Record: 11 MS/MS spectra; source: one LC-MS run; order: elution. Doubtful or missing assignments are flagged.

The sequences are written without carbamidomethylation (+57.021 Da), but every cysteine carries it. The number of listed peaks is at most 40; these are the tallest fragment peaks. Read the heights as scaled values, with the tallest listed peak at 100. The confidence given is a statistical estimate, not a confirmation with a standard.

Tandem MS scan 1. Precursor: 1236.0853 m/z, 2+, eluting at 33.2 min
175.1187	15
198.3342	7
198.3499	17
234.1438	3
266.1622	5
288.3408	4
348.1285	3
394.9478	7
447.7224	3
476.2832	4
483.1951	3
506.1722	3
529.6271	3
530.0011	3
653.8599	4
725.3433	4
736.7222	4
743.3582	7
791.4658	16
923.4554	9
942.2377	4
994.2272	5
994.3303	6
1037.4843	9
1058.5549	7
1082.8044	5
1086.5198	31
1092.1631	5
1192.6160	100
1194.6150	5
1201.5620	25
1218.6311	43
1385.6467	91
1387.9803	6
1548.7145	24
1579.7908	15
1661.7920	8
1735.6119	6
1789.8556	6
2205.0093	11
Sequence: HKETGEQIYPSPPNTCAGVETR
Probability correct: 90%
Lower-ranked matches: none in contention
Identified fragments: 175.12 (y1), 1201.56 (y11), 1385.65 (y13), 1548.71 (y14), 1661.79 (y15), 1789.86 (y16), 266.16 (b2), 923.46 (b8), 1086.52 (b9)

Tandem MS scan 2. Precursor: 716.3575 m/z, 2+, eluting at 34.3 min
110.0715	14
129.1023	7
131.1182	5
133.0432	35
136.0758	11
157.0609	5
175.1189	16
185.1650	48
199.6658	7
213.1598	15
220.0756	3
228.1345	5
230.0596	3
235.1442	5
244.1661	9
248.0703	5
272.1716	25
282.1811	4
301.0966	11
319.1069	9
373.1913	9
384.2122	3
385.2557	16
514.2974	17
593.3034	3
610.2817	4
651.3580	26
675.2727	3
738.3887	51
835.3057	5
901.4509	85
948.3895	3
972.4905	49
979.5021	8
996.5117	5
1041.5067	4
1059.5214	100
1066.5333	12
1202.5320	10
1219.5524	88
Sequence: VLCSAYSHELPR
Probability correct: 99%
Lower-ranked matches: none in contention
Identified fragments: 175.12 (y1), 272.17 (y2), 385.26 (y3), 514.30 (y4), 651.36 (y5), 738.39 (y6), 901.45 (y7), 972.49 (y8), 1059.52 (y9), 1219.55 (y10), 610.28 (y10(2+)), 213.16 (b2), 373.19 (b3), 1041.51 (y9-18), 1202.53 (y10-17), 185.17 (a2), 220.08 (CS-28 internal), 230.06 (CS-18 internal), 248.07 (CS internal), 301.10 (CSA-18 internal), 319.11 (CSA internal), 110.07 (immonium H), 133.04 (immonium C(cam)), 136.08 (immonium Y)

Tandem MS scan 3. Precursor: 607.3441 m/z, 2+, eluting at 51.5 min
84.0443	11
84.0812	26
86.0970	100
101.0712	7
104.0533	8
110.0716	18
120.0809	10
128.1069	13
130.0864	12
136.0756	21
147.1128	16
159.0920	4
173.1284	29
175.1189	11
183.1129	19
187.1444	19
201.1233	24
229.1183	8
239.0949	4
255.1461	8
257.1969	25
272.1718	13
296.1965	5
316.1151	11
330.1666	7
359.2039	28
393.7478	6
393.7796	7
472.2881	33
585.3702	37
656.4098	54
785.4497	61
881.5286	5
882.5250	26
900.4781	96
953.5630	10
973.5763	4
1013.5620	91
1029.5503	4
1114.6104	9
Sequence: VTLDEALISPR
Probability correct: 99%
Lower-ranked matches: none in contention
Identified fragments: 175.12 (y1), 272.17 (y2), 359.20 (y3), 472.29 (y4), 585.37 (y5), 656.41 (y6), 785.45 (y7), 900.48 (y8), 1013.56 (y9), 1114.61 (y10), 201.12 (b2), 255.15 (y2-17), 183.11 (b2-18), 296.20 (b3-18), 173.13 (a2), 229.12 (LD internal), 316.12 (DEA internal), 330.17 (TLD internal), 84.04 (immonium E-18), 86.10 (immonium L/I)

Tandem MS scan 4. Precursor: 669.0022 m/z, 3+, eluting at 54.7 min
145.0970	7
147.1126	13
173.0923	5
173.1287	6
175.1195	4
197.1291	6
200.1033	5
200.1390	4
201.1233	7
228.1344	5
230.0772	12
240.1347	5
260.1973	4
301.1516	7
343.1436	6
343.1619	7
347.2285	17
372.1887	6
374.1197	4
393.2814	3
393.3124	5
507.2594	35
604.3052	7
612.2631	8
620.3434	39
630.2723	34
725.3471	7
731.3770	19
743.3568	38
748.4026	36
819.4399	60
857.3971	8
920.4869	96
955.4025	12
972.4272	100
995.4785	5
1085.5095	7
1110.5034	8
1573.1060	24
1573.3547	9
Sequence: KQDEEINDLTAQLCSIK
Probability correct: 99%
Lower-ranked matches: none in contention
Identified fragments: 147.11 (y1), 260.20 (y2), 347.23 (y3), 507.26 (y4), 620.34 (y5), 748.40 (y6), 819.44 (y7), 920.49 (y8), 372.19 (b3), 630.27 (b5), 743.36 (b6), 857.40 (b7), 972.43 (b8), 1085.51 (b9), 731.38 (y6-17), 240.13 (b2-17), 612.26 (b5-18), 725.35 (b6-18), 955.40 (b8-17), 145.10 (TA-28 internal), 173.09 (TA internal), 173.13 (SI-28 internal), 200.10 (AQ internal), 200.14 (IN-28 internal), 201.12 (SI internal), 228.13 (IN internal), 230.08 (ND internal), 301.15 (TAQ internal), 343.16 (IND internal), 374.12 (DEE internal)

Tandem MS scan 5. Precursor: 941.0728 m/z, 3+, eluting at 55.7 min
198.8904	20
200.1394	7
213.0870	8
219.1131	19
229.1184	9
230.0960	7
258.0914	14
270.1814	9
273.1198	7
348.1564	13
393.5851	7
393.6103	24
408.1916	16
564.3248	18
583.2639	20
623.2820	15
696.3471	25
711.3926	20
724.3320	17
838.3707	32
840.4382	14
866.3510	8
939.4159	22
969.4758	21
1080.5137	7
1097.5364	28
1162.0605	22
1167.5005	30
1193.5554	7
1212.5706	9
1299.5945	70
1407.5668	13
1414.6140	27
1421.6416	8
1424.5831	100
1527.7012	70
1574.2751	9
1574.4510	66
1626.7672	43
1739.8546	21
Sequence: AFEMCNLSETLTPCNNTNTSQCTK
Probability correct: 90%
Lower-ranked matches: none in contention
Identified fragments: 408.19 (y3), 623.28 (y5), 724.33 (y6), 838.37 (y7), 939.42 (y8), 1167.50 (y10), 1424.58 (y12), 219.11 (b2), 348.16 (b3), 866.35 (b7), 1407.57 (y12-17)
Likely co-fragmented peptide: IGVETPGQYHIVLDSDQEEFGGFKR (3+, m/z 941.13): 270.18 (b3), 564.32 (y5), 711.39 (y6), 840.44 (y7), 969.48 (y8), 1097.54 (y9), 1212.57 (y10), 1299.59 (y11), 1414.61 (y12), 1527.70 (y13), 1626.77 (y14), 1739.85 (y15)

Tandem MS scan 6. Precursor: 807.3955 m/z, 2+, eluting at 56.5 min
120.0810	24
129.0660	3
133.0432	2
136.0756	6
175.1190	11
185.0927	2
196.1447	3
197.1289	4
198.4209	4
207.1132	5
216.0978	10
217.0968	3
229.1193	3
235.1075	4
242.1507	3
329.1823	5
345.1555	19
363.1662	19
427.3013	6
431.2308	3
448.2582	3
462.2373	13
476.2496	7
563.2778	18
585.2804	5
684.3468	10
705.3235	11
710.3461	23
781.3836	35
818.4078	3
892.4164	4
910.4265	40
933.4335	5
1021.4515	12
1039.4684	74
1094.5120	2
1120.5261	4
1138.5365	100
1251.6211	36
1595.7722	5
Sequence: FSQIVEEAFGTTER
Probability correct: 99%
Lower-ranked matches: none in contention
Identified fragments: 175.12 (y1), 563.28 (y5), 710.35 (y6), 781.38 (y7), 910.43 (y8), 1039.47 (y9), 1138.54 (y10), 1251.62 (y11), 235.11 (b2), 363.17 (b3), 476.25 (b4), 892.42 (y8-18), 1021.45 (y9-18), 1120.53 (y10-18), 217.10 (b2-18), 345.16 (b3-18), 207.11 (a2), 448.26 (a4), 216.10 (SQ internal), 229.12 (VE internal), 242.15 (QI internal), 329.18 (SQI internal), 120.08 (immonium F)
Likely co-fragmented peptide: YANVHVPNSPFCVDIGGEPSMK (3+, m/z 806.71): 462.24 (y4), 585.28 (b5), 684.35 (b6), 705.32 (y7), 818.41 (y8), 933.43 (y9)

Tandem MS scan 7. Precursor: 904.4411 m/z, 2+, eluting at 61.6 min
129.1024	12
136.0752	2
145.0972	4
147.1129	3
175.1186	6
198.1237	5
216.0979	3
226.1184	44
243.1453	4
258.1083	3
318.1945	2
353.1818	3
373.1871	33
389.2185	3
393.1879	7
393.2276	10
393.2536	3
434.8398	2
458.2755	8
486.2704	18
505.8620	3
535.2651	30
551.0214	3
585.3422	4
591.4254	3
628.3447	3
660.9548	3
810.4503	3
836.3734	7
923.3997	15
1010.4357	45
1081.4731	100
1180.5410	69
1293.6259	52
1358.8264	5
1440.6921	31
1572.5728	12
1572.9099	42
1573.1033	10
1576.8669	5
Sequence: AAPQFLVASSWDCTVR
Probability correct: 99%
Lower-ranked matches: none in contention
Identified fragments: 175.12 (y1), 535.27 (y4), 836.37 (y6), 923.40 (y7), 1010.44 (y8), 1081.47 (y9), 1180.54 (y10), 1293.63 (y11), 1440.69 (y12), 628.34 (b6), 198.12 (PQ-28 internal), 226.12 (PQ internal), 373.19 (PQF internal), 389.22 (QFL internal), 486.27 (PQFL internal), 585.34 (PQFLV internal)

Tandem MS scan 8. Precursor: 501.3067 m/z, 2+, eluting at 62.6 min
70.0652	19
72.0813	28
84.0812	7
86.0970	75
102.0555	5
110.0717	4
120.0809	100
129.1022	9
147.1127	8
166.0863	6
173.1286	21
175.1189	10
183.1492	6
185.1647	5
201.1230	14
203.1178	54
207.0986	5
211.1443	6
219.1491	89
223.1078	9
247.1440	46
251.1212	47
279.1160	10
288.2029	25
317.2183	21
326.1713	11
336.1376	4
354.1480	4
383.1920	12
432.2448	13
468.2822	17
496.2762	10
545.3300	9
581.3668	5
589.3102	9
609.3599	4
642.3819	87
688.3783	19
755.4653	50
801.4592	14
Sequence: FVLPLDGLK
Probability correct: 99%
Lower-ranked matches: none in contention
Identified fragments: 147.11 (y1), 317.22 (y3), 432.24 (y4), 545.33 (y5), 642.38 (y6), 755.47 (y7), 247.14 (b2), 129.10 (y1-18), 219.15 (a2), 183.15 (LP-28 internal), 211.14 (LP internal), 326.17 (PLD internal), 383.19 (PLDG internal), 496.28 (PLDGL internal), 70.07 (immonium P), 72.08 (immonium V), 84.08 (immonium K-17), 86.10 (immonium L/I), 120.08 (immonium F)

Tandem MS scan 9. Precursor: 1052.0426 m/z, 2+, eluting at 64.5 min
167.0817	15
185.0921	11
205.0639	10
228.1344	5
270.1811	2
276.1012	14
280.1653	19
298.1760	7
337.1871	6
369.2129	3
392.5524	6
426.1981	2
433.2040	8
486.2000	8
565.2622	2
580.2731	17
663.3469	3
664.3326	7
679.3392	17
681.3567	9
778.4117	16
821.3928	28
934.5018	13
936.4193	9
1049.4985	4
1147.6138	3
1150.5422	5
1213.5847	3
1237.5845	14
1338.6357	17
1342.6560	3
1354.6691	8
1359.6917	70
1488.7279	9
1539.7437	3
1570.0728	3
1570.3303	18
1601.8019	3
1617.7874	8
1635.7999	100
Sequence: AVPSIPSLTSTLDGGVCSVSR
Probability correct: 90%
Lower-ranked matches: none in contention
Identified fragments: 821.39 (y8), 936.42 (y9), 1049.50 (y10), 1150.54 (y11), 1237.58 (y12), 1338.64 (y13), 1635.80 (y16), 1617.79 (y16-18), 337.19 (b4-18), 280.17 (PSI-18 internal), 298.18 (PSI internal)

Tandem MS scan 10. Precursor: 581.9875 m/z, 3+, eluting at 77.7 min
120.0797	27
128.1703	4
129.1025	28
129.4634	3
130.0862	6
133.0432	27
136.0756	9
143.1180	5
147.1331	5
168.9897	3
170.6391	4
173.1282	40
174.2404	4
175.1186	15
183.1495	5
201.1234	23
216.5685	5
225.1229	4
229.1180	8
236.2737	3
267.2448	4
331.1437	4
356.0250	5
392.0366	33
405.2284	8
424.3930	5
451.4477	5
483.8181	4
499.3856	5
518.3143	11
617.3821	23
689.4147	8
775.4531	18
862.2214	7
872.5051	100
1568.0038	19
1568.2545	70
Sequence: SLLDLGLCPSAVIMVR
Probability correct: 90%
Lower-ranked matches: none in contention
Identified fragments: 175.12 (y1), 405.23 (y3), 518.31 (y4), 617.38 (y5), 775.45 (y7), 872.51 (y8), 201.12 (b2), 173.13 (a2), 229.12 (LD internal), 331.14 (GLC internal), 133.04 (immonium C(cam))

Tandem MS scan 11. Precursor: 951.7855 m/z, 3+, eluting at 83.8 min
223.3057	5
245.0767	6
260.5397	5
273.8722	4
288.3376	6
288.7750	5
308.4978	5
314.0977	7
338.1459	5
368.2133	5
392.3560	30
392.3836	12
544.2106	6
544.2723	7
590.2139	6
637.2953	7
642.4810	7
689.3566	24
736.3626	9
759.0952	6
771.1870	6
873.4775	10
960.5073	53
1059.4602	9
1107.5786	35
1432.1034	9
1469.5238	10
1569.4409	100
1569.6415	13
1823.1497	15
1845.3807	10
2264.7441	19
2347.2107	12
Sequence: QSDEFVEQLHSMSDLFSAISEQAVR
Probability correct: 60%
Lower-ranked matches: none in contention
Identified fragments: 689.36 (y6), 873.48 (y8), 960.51 (y9), 1107.58 (y10), 314.10 (b3-17), 590.21 (b5-17), 1059.46 (b9-17)

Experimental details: organism=Schistosoma mansoni. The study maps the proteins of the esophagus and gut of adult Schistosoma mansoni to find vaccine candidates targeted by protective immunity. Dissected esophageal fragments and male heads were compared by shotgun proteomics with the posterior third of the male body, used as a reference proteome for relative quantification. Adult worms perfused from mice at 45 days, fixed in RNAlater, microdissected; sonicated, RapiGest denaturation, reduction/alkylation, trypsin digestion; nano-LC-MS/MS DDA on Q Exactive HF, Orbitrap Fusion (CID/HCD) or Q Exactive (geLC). The sample: material: esophageal fragment; time: adult, 45 days after mouse infection. Proteins were cut into peptides with trypsin.